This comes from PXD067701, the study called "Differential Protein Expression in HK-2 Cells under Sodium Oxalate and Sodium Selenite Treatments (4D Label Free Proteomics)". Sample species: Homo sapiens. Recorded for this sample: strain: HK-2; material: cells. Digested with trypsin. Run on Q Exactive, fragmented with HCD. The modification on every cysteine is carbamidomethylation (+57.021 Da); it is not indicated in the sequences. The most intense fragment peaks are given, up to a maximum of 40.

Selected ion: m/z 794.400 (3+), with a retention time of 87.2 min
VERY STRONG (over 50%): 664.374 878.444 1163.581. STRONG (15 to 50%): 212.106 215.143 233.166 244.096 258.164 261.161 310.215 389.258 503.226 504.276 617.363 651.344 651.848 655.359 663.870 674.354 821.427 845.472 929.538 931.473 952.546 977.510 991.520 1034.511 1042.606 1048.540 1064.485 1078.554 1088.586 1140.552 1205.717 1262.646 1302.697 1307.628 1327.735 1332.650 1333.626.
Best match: QDYLMLATLDENEEVIDGGKK
Probability: 90%
PTMs: none; From protein: CCAAT/enhancer-binding protein zeta (CEBPZ, Q03701); Protein positions: 53-73; Order not shown by the fragments: Q1-D2, Y3-L4, M5-L9, D10-E11, N12-E13, E14-V15, G18-K21
Assigned peaks: 389.258 = y4, 504.276 = y5, 617.363 = y6, 845.472 = y8, 1088.586 = y10, 1332.650 = y12, 931.473 = y17^2, 244.096 = b2, 503.226 = b4-NH3